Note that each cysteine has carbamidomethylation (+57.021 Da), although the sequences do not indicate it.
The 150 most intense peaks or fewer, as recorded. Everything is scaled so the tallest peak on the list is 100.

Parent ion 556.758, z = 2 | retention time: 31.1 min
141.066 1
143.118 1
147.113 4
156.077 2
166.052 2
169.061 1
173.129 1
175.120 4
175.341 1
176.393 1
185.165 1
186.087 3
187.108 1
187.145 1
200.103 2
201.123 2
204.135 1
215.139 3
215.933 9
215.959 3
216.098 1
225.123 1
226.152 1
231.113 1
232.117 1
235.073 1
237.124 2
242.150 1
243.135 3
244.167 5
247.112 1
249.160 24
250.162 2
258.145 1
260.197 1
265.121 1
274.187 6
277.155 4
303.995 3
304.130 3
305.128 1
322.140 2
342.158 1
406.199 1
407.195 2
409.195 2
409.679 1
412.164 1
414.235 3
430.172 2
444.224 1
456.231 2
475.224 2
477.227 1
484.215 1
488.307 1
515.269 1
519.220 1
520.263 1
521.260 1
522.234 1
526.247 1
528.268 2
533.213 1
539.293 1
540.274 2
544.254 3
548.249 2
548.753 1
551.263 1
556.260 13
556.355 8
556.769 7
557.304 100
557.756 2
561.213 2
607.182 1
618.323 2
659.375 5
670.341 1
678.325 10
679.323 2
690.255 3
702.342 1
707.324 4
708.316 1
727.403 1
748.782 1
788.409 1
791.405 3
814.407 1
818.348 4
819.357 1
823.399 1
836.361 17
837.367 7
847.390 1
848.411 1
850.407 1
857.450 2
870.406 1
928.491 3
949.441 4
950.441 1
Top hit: YIEYHMEK
Confidence in the match: 99%
Modified residues: none; Molecular formula: C51H73N11O15S; Monoisotopic mass: 1111.5008 Da; Explained intensity: 25%; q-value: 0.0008; From protein: Arsenite methyltransferase (AS3MT, A0A3Q1N140); Order not fixed by the main ion series: M6-E7
Fragment assignments:
147.11	y1
249.16	a2
250.16	a2 isotope
258.15	y2-H2O
277.16	b2
406.20	b3
407.20	y3
409.68	y6-H2O++
412.16	EYH-H2O internal
430.17	EYH internal
475.22	y7++
526.25	y4-H2O
544.25	y4
548.25	prec-NH3++
548.75	prec-NH3++ isotope
561.21	EYHM internal
707.32	y5
818.35	y6-H2O
819.36	y6-H2O isotope
836.36	y6
837.37	y6 isotope
949.44	y7
950.44	y7 isotope

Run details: Taxon: Bos taurus. Experimental condition: material: testes parenchyma. Proteins were cut into peptides with trypsin. The instrument was Q Exactive, and the fragmentation method was HCD.